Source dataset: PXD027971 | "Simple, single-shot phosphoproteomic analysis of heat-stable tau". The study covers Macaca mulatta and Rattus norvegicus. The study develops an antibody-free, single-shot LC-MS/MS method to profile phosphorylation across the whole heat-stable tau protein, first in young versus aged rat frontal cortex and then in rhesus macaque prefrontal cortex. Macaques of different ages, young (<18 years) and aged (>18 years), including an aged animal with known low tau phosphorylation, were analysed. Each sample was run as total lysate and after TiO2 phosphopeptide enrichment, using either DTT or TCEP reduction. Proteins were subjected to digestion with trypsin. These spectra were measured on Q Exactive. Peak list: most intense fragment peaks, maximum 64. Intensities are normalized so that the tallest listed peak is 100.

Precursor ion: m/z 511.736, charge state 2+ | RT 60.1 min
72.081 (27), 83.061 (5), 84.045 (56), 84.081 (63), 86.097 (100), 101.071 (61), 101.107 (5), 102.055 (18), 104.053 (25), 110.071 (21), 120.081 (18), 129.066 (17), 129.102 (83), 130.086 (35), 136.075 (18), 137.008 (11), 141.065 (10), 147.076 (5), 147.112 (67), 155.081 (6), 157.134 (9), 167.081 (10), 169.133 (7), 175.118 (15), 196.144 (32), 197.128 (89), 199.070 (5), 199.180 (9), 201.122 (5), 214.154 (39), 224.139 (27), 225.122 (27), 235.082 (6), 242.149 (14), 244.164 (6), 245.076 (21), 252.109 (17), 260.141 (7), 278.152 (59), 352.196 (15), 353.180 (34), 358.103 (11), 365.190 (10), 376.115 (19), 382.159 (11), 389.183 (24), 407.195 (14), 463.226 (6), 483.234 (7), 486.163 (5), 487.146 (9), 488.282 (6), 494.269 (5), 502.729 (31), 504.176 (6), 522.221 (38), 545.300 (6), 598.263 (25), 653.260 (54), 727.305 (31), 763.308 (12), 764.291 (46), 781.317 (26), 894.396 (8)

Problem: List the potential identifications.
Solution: QLQMDEMK
Confidence: 0.99

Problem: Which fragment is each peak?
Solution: 147.112 y1, 278.152 y2, 407.195 y3, 522.221 y4, 653.260 y5, 781.317 y6, 894.396 y7, 242.149 b2, 129.102 y1-H2O, 130.086 y1-NH3, 260.141 y2-H2O, 389.183 y3-H2O, 763.308 y6-H2O, 764.291 y6-NH3, 382.159 y6-H2O++, 224.139 b2-H2O, 225.122 b2-NH3, 352.196 b3-H2O, 353.180 b3-NH3, 483.234 b4-H2O, 598.263 b5-H2O, 727.305 b6-H2O, 101.071 a1, 214.154 a2, 502.729 parent-H2O++, 245.076 internal DE, 358.103 internal MDE-H2O, 376.115 internal MDE, 504.176 internal QMDE, 84.045 Imm-E-H2O, 84.081 Imm-K-NH3, 86.097 Imm-L/I, 101.107 Imm-K, 102.055 Imm-E, 104.053 Imm-M